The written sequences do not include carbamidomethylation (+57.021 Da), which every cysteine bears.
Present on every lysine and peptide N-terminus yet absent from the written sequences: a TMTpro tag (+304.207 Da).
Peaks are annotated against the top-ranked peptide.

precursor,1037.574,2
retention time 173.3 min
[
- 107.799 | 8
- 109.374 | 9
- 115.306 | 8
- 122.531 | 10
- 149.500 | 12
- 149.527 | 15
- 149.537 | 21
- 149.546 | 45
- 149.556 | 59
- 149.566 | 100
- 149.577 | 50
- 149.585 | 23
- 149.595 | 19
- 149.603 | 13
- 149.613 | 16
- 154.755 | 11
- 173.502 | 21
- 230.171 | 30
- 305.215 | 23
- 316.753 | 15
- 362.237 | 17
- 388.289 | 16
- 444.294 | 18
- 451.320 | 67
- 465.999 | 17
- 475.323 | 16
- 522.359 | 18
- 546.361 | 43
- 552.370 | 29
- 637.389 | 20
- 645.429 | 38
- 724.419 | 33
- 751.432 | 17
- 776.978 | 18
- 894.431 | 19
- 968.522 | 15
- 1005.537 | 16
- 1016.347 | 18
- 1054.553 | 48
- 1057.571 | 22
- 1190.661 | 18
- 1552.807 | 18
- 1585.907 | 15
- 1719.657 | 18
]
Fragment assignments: whole tag (305.215) | b1+ (362.237) | y1+ (451.320) | b2+ (475.323) | y2+ (522.359) | b3+ (546.361) | y3+ (637.389) | b4+ (645.429) | y4+ (751.432)
Candidate: GLAVTFVSDENDAK (0.99)
Modifications: only the fixed ones | Chemical formula: C79[13C]14H150N18[15N]4O30 | Cleavages seen: 8 of 13 | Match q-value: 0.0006 | From protein: ATP-dependent RNA helicase DDX39A (Ddx39a, Q8VDW0) | Protein's organism: Mus musculus | Precursor neutral mass: 2073.133 Da | Order taken from the database: T5-E10

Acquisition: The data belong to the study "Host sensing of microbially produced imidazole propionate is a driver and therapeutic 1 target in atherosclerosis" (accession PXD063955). The analysed material came from Mus musculus. The proteins were cleaved with trypsin. Fragment spectra were generated by HCD and measured on Orbitrap Fusion.